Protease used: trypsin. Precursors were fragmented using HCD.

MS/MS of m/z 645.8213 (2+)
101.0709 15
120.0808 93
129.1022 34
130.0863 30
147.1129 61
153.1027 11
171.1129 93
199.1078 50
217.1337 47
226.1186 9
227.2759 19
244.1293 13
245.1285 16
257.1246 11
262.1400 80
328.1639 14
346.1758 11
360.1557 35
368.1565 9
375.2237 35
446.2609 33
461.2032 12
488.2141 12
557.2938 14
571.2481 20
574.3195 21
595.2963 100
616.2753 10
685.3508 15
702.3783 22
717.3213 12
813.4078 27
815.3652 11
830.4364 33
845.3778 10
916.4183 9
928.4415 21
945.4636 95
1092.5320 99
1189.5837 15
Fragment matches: 147.1129 -> y(1)+, 262.1400 -> y(2)+, 375.2237 -> y(3)+, 446.2609 -> y(4)+, 574.3195 -> y(5)+, 702.3783 -> y(6)+, 830.4364 -> y(7)+, 945.4636 -> y(8)+, 1092.5320 -> y(9)+, 1189.5837 -> y(10)+, 595.2963 -> y(10)++, 199.1078 -> b(2)+, 346.1758 -> b(3)+, 461.2032 -> b(4)+, 717.3213 -> b(6)+, 845.3778 -> b(7)+, 916.4183 -> b(8)+, 129.1022 -> y(1)-H2O+, 130.0863 -> y(1)-NH3+, 244.1293 -> y(2)-H2O+, 557.2938 -> y(5)-NH3+, 685.3508 -> y(6)-NH3+, 813.4078 -> y(7)-NH3+, 928.4415 -> y(8)-NH3+, 328.1639 -> b(3)-H2O+, 571.2481 -> b(5)-H2O+, 171.1129 -> a(2)+, 217.1337 -> int. PF-CO, 245.1285 -> int. PF, 257.1246 -> int. QQ, 360.1557 -> int. PFD, 488.2141 -> int. PFDQ, 616.2753 -> int. PFDQQ, 101.0709 -> immonium Q, 120.0808 -> immonium F
Peptide candidates:
- TPFDQQQALDK 0.99
Theoretical neutral mass: 1289.6252 Da
Error: +2.2 ppm
Intensity explained: 95%
Backbone bonds with an ion: 10 of 10
Specificity: one end was not made by the enzyme
Stretches of unproven order: none